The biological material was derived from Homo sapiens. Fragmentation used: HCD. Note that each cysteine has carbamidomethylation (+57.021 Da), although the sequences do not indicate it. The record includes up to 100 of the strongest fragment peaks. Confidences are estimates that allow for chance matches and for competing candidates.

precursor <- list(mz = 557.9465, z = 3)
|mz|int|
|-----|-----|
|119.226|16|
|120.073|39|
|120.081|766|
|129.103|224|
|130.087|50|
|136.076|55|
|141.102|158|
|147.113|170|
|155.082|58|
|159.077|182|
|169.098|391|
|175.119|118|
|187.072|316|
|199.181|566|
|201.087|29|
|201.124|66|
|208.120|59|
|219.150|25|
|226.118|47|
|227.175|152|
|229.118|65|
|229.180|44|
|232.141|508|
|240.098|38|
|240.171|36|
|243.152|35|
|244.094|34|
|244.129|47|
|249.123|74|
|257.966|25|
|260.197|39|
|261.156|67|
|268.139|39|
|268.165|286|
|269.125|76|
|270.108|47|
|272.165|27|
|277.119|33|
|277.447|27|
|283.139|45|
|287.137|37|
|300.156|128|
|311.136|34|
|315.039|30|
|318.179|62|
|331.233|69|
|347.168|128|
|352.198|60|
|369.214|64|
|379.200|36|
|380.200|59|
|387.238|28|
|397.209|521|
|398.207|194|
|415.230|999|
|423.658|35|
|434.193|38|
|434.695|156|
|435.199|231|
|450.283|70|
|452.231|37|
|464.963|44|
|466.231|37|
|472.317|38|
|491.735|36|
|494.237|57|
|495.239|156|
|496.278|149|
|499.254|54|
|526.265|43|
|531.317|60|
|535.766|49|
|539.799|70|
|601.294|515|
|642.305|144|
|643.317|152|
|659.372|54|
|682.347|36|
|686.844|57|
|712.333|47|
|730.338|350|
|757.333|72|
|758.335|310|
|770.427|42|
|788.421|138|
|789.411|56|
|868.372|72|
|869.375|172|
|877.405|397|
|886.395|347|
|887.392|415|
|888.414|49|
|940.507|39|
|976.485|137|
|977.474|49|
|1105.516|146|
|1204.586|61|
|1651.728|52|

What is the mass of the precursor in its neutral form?
The neutral mass is 1670.818 Da, from (m/z − 1.00728) × 3.

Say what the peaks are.
120.081 (immonium F) | 129.103 (y1-H2O) | 130.087 (y1-NH3) | 141.102 (int PA-CO) | 147.113 (y1) | 155.082 (int PG) | 159.077 (a2) | 169.098 (int PA) | 187.072 (b2) | 201.124 (int VE-CO) | 208.120 (y4 2+) | 229.118 (int VE) | 244.129 (y2-NH3) | 249.123 (int FE-CO) | 261.156 (y2) | 268.165 (int PAV) | 269.125 (int PGN) | 277.119 (int FE) | 300.156 (b3) | 318.179 (y3) | 369.214 (a4) | 379.200 (b4-H2O) | 397.209 (b4) | 398.207 (y4-NH3) | 415.230 (y4) | 496.278 (int PAVEV) | 526.265 (y5-H2O) | 601.294 (y6) | 686.844 (y13 2+) | 712.333 (y7-H2O) | 730.338 (y7) | 877.405 (y8) | 1105.516 (y10) | 1204.586 (y11)

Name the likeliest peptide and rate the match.
DAIPAVEVFEGEPGNK (0.99)